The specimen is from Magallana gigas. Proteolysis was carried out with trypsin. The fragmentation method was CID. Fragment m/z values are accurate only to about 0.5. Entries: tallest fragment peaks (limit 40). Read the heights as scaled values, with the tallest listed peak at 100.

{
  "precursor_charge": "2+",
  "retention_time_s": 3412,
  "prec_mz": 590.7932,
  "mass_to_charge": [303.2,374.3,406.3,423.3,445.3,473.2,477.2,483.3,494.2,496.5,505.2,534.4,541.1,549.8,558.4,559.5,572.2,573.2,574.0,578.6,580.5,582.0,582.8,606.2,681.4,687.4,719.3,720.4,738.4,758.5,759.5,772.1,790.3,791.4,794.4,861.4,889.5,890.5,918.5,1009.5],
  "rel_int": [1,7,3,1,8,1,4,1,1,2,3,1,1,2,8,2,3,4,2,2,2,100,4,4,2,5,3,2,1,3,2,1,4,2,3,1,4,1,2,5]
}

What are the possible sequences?
QYMAELAAQR, very high, 99%

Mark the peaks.
* 582.0 = prec-H2O²⁺
* 445.3 = y4
* 558.4 = y5
* 374.3 = y3
* 687.4 = y6
* 889.5 = y8
* 606.2 = b5-NH3
* 790.3 = b7-NH3
* 477.2 = b4-NH3
* 758.5 = y7
* 719.3 = b6-NH3
* 406.3 = b3-NH3
* 559.5 = y5 13C
* 759.5 = y7 13C
* 720.4 = b6-NH3 13C
* 791.4 = b7-NH3 13C
* 890.5 = y8 13C
* 303.2 = y2

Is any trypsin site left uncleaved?
It has none.

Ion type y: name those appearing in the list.
y2, y3, y4, y5, y6, y7 and y8.

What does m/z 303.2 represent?
The signal at m/z 303.2 is annotated y2: the last 2 residues (QR), charge 1+.

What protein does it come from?
Nephrocystin-1 (CGI_10006230, K1PVN7), residues 245 to 254.